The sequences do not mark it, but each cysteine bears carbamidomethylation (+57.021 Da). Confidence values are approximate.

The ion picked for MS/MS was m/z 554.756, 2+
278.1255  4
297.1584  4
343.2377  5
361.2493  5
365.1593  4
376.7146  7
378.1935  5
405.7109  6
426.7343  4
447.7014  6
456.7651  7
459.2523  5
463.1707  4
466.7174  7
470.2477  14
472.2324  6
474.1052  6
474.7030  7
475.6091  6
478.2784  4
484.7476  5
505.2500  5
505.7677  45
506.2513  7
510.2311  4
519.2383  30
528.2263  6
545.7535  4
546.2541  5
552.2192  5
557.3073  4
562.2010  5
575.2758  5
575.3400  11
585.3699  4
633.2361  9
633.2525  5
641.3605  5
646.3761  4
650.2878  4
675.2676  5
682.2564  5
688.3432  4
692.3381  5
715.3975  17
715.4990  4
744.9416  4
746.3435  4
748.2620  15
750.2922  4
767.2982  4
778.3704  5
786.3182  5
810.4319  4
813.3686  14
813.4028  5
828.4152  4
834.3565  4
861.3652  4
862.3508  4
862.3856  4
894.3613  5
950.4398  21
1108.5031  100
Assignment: ASHS[Phospho]AVDITK, probability 0.99
Formula: C43H74N13O19P
Monoisotopic mass: 1107.4962 Da
Matched intensity: 62%
Cleavages seen: 8 of 9
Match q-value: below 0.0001
Protein match: Gephyrin (GPHN, Q9NQX3)
Location: 302-311
Species: Homo sapiens
Precursor neutral mass: 1107.497 Da
Order not shown by the fragments: T9-K10
Peaks accounted for:
  278.1255 b3-H2O
  343.2377 y3-H2O
  361.2493 y3
  365.1593 b4-H3PO4
  426.7343 y8-H3PO4^2
  459.2523 y4-NH3
  466.7174 y8-H2O^2
  470.2477 y9-H3PO4^2
  505.7677 precursor-H3PO4^2
  510.2311 y9-H2O^2
  519.2383 y9^2
  545.7535 precursor-H2O^2
  546.2541 precursor-H2O^2 isotope
  575.3400 y5
  633.2361 b6
  646.3761 y6
  650.2878 b7-H3PO4
  715.3975 y7-H3PO4
  748.2620 b7
  813.3686 y7
  861.3652 b8
  950.4398 y8
  1108.5031 precursor

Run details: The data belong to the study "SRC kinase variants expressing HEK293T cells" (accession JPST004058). In terms of species, the sample is from Homo sapiens. Sample details: strain: HEK293T; material: cell lysate; extract: TiO2 phosphopeptide enrichment. The protease here was trypsin.